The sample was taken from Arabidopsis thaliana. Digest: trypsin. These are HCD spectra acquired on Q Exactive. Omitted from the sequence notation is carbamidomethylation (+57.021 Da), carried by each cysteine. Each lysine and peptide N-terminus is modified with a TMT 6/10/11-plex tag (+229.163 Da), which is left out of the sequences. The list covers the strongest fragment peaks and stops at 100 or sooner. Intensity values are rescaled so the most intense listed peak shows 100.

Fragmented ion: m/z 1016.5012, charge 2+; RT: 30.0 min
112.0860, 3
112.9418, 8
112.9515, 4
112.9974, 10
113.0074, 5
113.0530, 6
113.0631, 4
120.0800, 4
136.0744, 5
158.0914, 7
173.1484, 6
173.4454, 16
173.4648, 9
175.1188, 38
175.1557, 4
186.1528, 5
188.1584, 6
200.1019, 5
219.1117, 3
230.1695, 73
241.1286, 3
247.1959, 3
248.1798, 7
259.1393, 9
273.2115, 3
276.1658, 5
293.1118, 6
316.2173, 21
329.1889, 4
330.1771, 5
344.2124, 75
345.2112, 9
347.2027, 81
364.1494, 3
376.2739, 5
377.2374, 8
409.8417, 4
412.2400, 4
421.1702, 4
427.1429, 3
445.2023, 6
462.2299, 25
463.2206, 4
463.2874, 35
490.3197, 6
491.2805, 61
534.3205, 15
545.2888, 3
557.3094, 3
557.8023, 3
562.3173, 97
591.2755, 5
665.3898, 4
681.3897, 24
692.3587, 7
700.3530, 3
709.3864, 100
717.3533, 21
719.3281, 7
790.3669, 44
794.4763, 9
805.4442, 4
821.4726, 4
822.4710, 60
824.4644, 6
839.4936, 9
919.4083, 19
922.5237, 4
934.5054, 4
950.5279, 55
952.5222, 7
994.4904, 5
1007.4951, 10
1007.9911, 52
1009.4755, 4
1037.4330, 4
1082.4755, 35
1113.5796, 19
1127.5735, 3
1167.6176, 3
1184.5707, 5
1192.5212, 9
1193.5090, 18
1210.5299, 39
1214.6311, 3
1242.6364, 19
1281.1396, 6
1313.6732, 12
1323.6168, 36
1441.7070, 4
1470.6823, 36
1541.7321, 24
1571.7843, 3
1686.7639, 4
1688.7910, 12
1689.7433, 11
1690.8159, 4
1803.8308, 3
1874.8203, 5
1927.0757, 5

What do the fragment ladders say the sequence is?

The precursor, m/z 1016.5012 with charge state 2+, has neutral mass 2030.988 Da.

For the y series, read from the C-terminus and start from water plus a proton (19.018):
y1 175.1188: +156.1010 = R
y2 276.1658: +101.0470 = T
y3 347.2027: +71.0369 = A
y4 462.2299: +115.0272 = D
y5 591.2755: +129.0456 = E
y6 719.3281: +128.0526 = Q
y7 790.3669: +71.0388 = A
y8 919.4083: +129.0414 = E
y9 1082.4755: +163.0672 = Y
y10 1210.5299: +128.0544 = Q
y11 1323.6168: +113.0869 = L/I
y12 1470.6823: +147.0655 = F
y13 1541.7321: +71.0498 = A
y14 1688.7910: +147.0589 = F
MH+ - last y ion: 343.20 = N with the terminal +229.16

b series, read from the N-terminus, beginning at a proton (1.007):
b1 344.2124: +343.2051 = N with the terminal +229.16
b2 491.2805: +147.0681 = F
b3 562.3173: +71.0368 = A
b4 709.3864: +147.0691 = F
b5 822.4710: +113.0846 = L/I
b6 950.5279: +128.0569 = Q
b8 1242.6364: +292.1085 = possibly E + Y (order not shown)
b9 1313.6732: +71.0368 = A

NFAFIQYEAQEDATR, calculated mass 2030.990 Da, is the peptide that was matched. Note that the steps do not separate L from I.

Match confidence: 0.99
Peak identities:
- y1, 175.1188
- y2, 276.1658
- y3, 347.2027
- y4, 462.2299
- y5, 591.2755
- y6, 719.3281
- y7, 790.3669
- y8, 919.4083
- y9, 1082.4755
- y10, 1210.5299
- y11, 1323.6168
- y12, 1470.6823
- y13, 1541.7321
- y14, 1688.7910
- b1, 344.2124
- b2, 491.2805
- b3, 562.3173
- b4, 709.3864
- b5, 822.4710
- b6, 950.5279
- b8, 1242.6364
- b9, 1313.6732
- y1-17, 158.0914
- y2-17, 259.1393
- y3-18, 329.1889
- y3-17, 330.1771
- y4-17, 445.2023
- y10-18, 1192.5212
- y10-17, 1193.5090
- b3-17, 545.2888
- b4-17, 692.3587
- b5-17, 805.4442
- a1, 316.2173
- a2, 463.2874
- a3, 534.3205
- a4, 681.3897
- a5, 794.4763
- a8, 1214.6311
- parent-18^2, 1007.4951
- parent-17^2, 1007.9911
- int(AQ), 200.1019
- int(FA), 219.1117
- int(YE), 293.1118
- int(YEA), 364.1494
- int(QYE), 421.1702
- immonium R-17, 112.0860
- immonium F, 120.0800
- immonium Y, 136.0744
- whole tag, 230.1695